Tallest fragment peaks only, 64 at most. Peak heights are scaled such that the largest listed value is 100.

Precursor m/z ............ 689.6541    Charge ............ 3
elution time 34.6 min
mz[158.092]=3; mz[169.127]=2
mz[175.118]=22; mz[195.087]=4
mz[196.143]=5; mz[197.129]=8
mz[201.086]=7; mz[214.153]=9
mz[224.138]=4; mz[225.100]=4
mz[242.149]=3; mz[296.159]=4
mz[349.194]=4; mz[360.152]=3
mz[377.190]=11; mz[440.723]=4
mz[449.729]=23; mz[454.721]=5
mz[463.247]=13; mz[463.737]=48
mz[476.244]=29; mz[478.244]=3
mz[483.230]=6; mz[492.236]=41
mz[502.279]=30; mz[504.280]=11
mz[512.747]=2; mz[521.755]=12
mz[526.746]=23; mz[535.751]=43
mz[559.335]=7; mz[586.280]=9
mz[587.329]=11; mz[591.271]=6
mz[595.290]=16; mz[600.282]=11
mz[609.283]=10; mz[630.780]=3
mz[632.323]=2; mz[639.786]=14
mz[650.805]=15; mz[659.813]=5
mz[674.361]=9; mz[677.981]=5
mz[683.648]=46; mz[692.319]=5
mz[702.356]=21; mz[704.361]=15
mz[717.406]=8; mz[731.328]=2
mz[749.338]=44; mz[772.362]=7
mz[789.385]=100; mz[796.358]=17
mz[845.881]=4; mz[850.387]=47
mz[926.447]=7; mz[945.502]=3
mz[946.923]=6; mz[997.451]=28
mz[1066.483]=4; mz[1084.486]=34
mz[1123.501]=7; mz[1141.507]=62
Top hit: RGYPISDHGSFTGTDVSDR (0.99)
Formula: C87H131N27O32
Calculated mass: 2065.9453 Da
Mass error: -2.4 ppm
Bond coverage: 13 of 18
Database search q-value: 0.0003
Measured neutral mass: 2065.940 Da
Residues whose order the peaks leave open: R1-Y3, P4-I5, V16-D18
Fragment ions:
- y1, 175.118
- y4, 476.244
- y5, 591.271
- y6, 692.319
- y7, 749.338
- y8, 850.387
- y9, 997.451
- y10, 1084.486
- y11, 1141.507
- y12++, 639.786
- b3, 377.190
- b5, 587.329
- b6, 674.361
- b7, 789.385
- b8, 926.447
- b9++, 492.236
- b10++, 535.751
- b11++, 609.283
- b12++, 659.813
- b15++, 796.358
- b18++, 946.923
- y1-NH3, 158.092
- y3-NH3, 360.152
- y7-H2O, 731.328
- y10-H2O, 1066.483
- y11-H2O, 1123.501
- y12-H2O++, 630.780
- b7-NH3, 772.362
- b8-H2O++, 454.721
- b9-H2O++, 483.230
- b10-H2O++, 526.746
- b11-H2O++, 600.282
- b12-H2O++, 650.805
- a3, 349.194
- a5, 559.335
- p-H2O+++, 683.648
- internal HG, 195.087

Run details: The sample was obtained from Arabidopsis thaliana. Enzymatic digestion was performed using trypsin.